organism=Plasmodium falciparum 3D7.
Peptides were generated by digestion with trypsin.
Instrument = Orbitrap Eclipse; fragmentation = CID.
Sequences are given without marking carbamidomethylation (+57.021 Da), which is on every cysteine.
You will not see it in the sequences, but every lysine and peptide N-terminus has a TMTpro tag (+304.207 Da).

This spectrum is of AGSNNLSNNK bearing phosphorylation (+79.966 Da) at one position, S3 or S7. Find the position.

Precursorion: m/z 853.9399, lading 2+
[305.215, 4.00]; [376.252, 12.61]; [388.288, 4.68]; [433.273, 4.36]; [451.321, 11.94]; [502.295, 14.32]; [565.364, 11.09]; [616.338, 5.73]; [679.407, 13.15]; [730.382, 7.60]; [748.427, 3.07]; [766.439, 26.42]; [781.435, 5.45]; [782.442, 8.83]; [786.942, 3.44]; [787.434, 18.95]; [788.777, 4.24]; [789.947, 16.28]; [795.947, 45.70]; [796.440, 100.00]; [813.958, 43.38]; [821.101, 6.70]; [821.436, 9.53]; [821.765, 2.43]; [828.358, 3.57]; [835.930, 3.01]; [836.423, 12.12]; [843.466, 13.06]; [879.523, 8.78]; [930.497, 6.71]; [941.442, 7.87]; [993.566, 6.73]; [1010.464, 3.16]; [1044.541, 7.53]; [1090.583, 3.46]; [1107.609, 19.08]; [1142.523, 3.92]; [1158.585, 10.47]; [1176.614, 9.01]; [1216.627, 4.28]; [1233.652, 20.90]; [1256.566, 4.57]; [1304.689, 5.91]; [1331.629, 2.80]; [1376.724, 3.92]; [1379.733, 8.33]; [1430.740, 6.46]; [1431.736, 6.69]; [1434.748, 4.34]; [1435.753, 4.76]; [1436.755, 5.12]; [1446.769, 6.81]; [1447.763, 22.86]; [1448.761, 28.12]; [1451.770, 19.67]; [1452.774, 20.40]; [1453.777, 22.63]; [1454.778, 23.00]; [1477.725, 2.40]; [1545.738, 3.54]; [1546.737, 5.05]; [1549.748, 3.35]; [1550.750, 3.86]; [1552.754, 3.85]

Judged by y4 at 766.439, y5 at 879.523 and y7 at 1107.609, the fit is to S3 and not to S7. It is on S3, making the peptide AGS[Phospho]NNLSNNK.

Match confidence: 0.99
Marked peaks: 451.321 is y1, 565.364 is y2, 679.407 is y3, 766.439 is y4, 879.523 is y5, 993.566 is y6, 1107.609 is y7, 1331.629 is y9, 376.252 is b1, 433.273 is b2, 828.358 is b5, 941.442 is b6, 1142.523 is b8, 1256.566 is b9, 748.427 is y4-H2O, 1090.583 is y7-NH3, 1233.652 is y9-H3PO4, 502.295 is b3-H3PO4, 616.338 is b4-H3PO4, 730.382 is b5-H3PO4, 843.466 is b6-H3PO4, 930.497 is b7-H3PO4, 1010.464 is b7-H2O, 1044.541 is b8-H3PO4, 1158.585 is b9-H3PO4, 305.215 is intact tag